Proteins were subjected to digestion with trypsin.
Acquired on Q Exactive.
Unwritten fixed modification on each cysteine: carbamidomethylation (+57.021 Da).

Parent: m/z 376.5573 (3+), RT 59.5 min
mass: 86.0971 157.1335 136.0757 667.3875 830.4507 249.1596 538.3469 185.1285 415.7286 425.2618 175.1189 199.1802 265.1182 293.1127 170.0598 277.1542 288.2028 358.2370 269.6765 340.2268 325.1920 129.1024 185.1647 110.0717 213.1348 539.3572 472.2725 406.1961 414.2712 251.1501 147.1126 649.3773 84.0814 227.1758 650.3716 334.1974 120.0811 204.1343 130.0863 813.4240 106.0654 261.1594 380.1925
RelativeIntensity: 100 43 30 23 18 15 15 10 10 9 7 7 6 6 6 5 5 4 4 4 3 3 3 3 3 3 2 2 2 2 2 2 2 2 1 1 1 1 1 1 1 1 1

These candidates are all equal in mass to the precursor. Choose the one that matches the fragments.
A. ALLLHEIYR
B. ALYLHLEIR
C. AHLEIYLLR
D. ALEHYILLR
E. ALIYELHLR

Answer: E
Matching the b and y ions to the spectrum gives 5 for A, 6 for B, 2 for C, 4 for D and 12 for E.

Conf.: 0.99
Fragment assignments:
  86.0971 immonium L/I
  110.0717 immonium H
  136.0757 immonium Y
  157.1335 a2
  175.1189 y1
  185.1285 b2
  199.1802 internal LI-CO
  213.1348 y3++
  227.1758 internal LI
  249.1596 internal IY-CO
  251.1501 internal LH
  265.1182 internal YE-CO
  269.6765 y4++
  277.1542 internal IY
  288.2028 y2
  293.1127 internal YE
  325.1920 y5-H2O++
  334.1974 y5++
  380.1925 internal ELH
  406.1961 internal IYE
  415.7286 y6++
  425.2618 y3
  472.2725 y7++
  538.3469 y4
  649.3773 y5-H2O
  667.3875 y5
  813.4240 y6-NH3
  830.4507 y6